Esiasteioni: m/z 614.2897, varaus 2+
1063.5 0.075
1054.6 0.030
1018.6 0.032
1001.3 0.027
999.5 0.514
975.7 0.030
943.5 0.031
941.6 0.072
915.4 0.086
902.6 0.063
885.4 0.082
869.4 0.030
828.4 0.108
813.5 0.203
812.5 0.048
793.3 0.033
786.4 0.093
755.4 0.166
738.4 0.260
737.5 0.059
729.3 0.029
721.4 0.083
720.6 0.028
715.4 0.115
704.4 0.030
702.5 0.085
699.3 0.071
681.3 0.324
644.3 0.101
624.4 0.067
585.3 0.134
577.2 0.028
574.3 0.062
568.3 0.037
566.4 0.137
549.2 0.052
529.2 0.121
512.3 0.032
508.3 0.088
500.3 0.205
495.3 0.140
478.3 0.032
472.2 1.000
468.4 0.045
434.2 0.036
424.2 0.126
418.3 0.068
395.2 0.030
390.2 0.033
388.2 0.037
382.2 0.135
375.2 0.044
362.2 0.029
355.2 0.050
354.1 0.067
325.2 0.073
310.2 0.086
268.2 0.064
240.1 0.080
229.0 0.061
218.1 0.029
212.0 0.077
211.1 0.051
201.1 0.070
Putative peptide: EVGGGFDAANYK (almost certain, 99%)
Modifications: none
Molecular formula: C54H78N14O19
Explained intensity: 59%
Residues whose order the peaks leave open: E1-V2, Y11-K12
Peak identities:
* 201.1 = a2
* 211.1 = b2-H2O
* 229.0 = b2
* 268.2 = b3-H2O
* 310.2 = y2
* 325.2 = b4-H2O
* 382.2 = b5-H2O
* 424.2 = y3
* 472.2 = y9^2
* 478.3 = y4-NH3
* 495.3 = y4
* 500.3 = y10^2
* 529.2 = b6-H2O
* 566.4 = y5
* 644.3 = b7-H2O
* 681.3 = y6
* 715.4 = b8-H2O
* 786.4 = b9-H2O
* 828.4 = y7
* 885.4 = y8
* 999.5 = y10
* 1063.5 = b11-H2O

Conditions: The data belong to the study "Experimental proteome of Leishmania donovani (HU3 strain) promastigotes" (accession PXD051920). Sample from Leishmania donovani. Sample details: strain: HU3; material: promastigote cells; time: mid-logarithmic growth phase; medium: RPMI with 10% fetal bovine serum and hemin. Digestion of the proteins employed trypsin. Spectrometer: LTQ Orbitrap Velos. Low-resolution MS/MS; allow 0.5 m/z on fragment masses.